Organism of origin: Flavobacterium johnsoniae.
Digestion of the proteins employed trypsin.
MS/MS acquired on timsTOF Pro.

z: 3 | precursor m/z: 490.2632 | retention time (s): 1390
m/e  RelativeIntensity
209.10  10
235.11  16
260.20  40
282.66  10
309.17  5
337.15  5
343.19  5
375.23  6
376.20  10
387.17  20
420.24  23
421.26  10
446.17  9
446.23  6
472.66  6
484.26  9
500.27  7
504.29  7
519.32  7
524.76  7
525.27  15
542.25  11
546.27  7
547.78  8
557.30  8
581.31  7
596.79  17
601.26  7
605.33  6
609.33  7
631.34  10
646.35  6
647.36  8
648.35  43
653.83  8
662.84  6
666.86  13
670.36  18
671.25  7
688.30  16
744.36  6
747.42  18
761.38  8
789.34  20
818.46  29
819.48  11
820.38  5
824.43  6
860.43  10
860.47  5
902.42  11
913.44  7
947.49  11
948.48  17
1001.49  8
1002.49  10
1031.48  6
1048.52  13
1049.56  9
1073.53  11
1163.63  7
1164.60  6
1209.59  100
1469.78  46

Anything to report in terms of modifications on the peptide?
Negative.

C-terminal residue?
Lysine, i.e. K.

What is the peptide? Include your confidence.
HAVITSVDRDDLK [firm, 99%]

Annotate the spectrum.
1209.59 -> b11, 260.20 -> y2, 596.79 -> b11-NH3++, 1048.52 -> y9, 947.49 -> y8, 209.10 -> b2, 860.43 -> y7, 421.26 -> b4, 484.26 -> precursor-H2O+++, 547.78 -> b10++, 761.38 -> y6, 504.29 -> b5-H2O, 581.31 -> y10++, 609.33 -> b6, 524.76 -> y9++, 375.23 -> y3, 744.36 -> y6-NH3, 646.35 -> y5

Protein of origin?
Lipoyl synthase (lipA, A5FNF9), residues 104 to 116.

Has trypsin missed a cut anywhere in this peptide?
Missed cleavages: 1; C-terminal to R9.

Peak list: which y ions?
y2, y3, y5, y6, y7, y8, y9 and y10.